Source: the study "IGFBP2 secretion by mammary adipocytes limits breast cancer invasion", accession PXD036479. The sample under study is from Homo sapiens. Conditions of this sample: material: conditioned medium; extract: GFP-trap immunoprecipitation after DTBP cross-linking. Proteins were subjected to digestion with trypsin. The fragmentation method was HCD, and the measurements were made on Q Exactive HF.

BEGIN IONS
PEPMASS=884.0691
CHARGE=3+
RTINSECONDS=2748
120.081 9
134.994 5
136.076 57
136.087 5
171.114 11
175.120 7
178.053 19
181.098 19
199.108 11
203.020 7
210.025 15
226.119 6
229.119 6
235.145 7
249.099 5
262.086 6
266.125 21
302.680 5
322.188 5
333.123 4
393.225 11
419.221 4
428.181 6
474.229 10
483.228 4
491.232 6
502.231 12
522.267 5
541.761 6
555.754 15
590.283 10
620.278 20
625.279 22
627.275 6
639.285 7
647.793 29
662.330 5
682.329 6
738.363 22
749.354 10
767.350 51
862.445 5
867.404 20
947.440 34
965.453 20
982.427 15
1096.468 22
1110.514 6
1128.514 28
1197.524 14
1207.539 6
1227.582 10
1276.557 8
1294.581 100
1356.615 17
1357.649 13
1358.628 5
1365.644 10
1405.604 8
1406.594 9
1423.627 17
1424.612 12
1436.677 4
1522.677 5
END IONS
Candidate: HQPQEFPTYVEPTNDEICEAFR
Assignment confidence: 0.99
Lower-ranked matches: -
Modifications: none | Chemical formula: C117H168N30O39S | Theoretical neutral mass: 2649.1806 Da | Matched intensity: 81%
Identified fragments:
120.081	immonium F
136.076	immonium Y
171.114	internal PT-CO
175.120	y1
181.098	internal PT-H2O
199.108	internal PT
226.119	internal QP
229.119	internal VE
249.099	b2-NH3
266.125	b2
322.188	y2
393.225	y3
428.181	internal PTND
474.229	b8-H2O 2+
483.228	b8 2+
491.232	b4
502.231	internal PQEF
522.267	y4
555.754	b9-H2O 2+
590.283	internal PTYVE
620.278	b5
625.279	y5
639.285	y11-NH3 2+
647.793	y11 2+
738.363	y6
767.350	b6
867.404	y7
947.440	b8-H2O
965.453	b8
982.427	y8
1096.468	y9
1110.514	b9-H2O
1128.514	b9
1197.524	y10
1227.582	b10
1276.557	y11-H2O
1294.581	y11
1356.615	b11
1405.604	y12-H2O
1406.594	y12-NH3
1423.627	y12
1522.677	y13